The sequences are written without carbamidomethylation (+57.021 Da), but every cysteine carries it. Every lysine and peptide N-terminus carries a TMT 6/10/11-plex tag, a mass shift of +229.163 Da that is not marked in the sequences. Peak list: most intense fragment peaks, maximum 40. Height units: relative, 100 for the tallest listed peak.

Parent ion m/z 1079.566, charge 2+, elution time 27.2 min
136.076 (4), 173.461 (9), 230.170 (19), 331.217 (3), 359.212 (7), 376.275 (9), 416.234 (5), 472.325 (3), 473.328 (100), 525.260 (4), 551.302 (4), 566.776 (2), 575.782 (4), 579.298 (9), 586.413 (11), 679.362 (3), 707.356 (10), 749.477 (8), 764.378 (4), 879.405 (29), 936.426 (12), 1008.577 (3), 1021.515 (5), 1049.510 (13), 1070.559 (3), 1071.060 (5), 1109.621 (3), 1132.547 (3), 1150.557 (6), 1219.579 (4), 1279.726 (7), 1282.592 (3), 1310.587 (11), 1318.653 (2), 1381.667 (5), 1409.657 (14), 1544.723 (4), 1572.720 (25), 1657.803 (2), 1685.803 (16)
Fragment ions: 376.275 (y(1) +K), 473.328 (y(2) +P), 586.413 (y(3) +I), 749.477 (y(4) +Y), 1008.577 (y(6) +CV), 1109.621 (y(7) +T), 1279.726 (y(9) +GL), 359.212 (b(1) +E), 416.234 (b(2) +G), 579.298 (b(3) +Y), 707.356 (b(4) +Q), 764.378 (b(5) +G), 879.405 (b(6) +D), 936.426 (b(7) +G), 1049.510 (b(8) +L), 1150.557 (b(9) +T), 1310.587 (b(10) +C), 1409.657 (b(11) +V), 1572.720 (b(12) +Y), 1685.803 (b(13) +I), 1132.547 (b(9)-H2O), 331.217 (a(1)), 551.302 (a(3)), 679.362 (a(4)), 1021.515 (a(8)), 1282.592 (a(10)), 1381.667 (a(11)), 1544.723 (a(12)), 1657.803 (a(13)), 1070.559 (precursor-H2O++), 1071.060 (precursor-NH3++), 136.076 (Imm-Y), 230.170 (intact tag)
Matches:
1. EGYQGDGLTCVYIPK | almost certain
Explained intensity: 93%
Cleavages seen: 14 of 14
Protein: Nephronectin (NPNT, Q6UXI9)
Protein positions: 244-258
Protein's organism: Homo sapiens
Residues whose order the peaks leave open: none

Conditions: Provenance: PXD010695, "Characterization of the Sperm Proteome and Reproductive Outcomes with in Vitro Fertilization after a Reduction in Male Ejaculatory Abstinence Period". Sample organism: Homo sapiens. Experimental condition: material: sperm from semen; clinical group: normal. Protein cleavage by trypsin. Setup: Orbitrap Fusion, HCD.